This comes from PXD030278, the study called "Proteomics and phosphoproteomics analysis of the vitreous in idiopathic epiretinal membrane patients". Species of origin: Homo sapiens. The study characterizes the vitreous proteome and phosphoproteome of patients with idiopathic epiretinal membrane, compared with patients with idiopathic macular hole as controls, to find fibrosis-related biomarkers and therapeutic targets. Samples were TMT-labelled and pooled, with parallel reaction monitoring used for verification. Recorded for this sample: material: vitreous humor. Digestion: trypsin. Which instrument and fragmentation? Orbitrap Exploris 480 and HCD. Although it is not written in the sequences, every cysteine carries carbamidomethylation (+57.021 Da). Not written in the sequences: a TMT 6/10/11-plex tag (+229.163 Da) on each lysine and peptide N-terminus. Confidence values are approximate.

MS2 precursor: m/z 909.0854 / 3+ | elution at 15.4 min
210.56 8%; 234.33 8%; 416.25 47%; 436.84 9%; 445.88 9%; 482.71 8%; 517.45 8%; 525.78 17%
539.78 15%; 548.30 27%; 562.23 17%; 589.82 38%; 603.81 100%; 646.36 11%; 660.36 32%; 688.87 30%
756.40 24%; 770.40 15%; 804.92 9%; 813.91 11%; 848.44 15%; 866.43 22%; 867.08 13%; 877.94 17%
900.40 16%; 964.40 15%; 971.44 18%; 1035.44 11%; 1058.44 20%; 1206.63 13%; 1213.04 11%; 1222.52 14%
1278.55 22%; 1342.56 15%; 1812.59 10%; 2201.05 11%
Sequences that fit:
- KEDSCQLGYSAGPCM(+15.99)GM(+15.99)TSR 90%
PTMs: oxidation on M15 and oxidation on M17
Calculated monoisotopic mass: 2724.2381 Da
Precursor error: -1.4 ppm
Matched intensity: 47%
Cleavages seen: 8 of 19
Peaks accounted for:
b3^2	416.25
b5^2	539.78
b6	1206.63
b6^2	603.81
b7^2	660.36
b8^2	688.87
b9^2	770.40
b10^2	813.91
b12^2	877.94
y9-64	964.40
y13-64	1342.56
b10-18^2	804.92